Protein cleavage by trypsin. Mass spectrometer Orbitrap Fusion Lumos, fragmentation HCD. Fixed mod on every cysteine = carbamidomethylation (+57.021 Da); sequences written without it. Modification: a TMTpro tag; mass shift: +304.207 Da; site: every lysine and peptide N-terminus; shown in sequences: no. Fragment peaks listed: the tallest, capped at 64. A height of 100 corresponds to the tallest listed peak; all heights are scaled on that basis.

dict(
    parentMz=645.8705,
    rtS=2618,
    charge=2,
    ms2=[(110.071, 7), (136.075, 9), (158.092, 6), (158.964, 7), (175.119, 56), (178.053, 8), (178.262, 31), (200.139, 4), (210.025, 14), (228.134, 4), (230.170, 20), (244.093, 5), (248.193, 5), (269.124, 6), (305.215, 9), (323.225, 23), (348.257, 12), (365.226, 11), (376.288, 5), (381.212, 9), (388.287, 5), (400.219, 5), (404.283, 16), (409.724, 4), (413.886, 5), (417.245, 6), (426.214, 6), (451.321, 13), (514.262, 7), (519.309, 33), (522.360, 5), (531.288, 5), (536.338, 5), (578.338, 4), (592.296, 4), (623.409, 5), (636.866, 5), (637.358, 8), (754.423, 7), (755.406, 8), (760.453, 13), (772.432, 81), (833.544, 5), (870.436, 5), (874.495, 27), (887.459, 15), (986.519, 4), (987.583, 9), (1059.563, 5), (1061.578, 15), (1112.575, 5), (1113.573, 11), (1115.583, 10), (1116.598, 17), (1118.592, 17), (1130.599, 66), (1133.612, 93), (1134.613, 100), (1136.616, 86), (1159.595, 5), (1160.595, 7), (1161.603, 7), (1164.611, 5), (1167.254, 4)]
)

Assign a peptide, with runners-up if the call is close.
VDQLNLER [99%]

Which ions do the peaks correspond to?
158.09,y1-NH3+
175.12,y1+
305.22,intact tag
376.29,a1+
400.22,y3-NH3+
404.28,b1+
417.25,y3+
514.26,y4-NH3+
519.31,b2+
531.29,y4+
636.87,precursor-H2O++
637.36,precursor-NH3++
754.42,y6-H2O+
755.41,y6-NH3+
760.45,b4+
772.43,y6+
870.44,y7-NH3+
874.50,b5+
887.46,y7+
987.58,b6+

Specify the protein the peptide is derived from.
Phosphatidylinositol 3,4,5-trisphosphate 5-phosphatase 2 (Inppl1, Q6P549), residues 635 to 642.

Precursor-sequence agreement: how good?
The calculated value is m/z 645.8705, and the resulting error is 0.0 ppm.

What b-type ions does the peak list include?
b1, b2, b4, b5 and b6.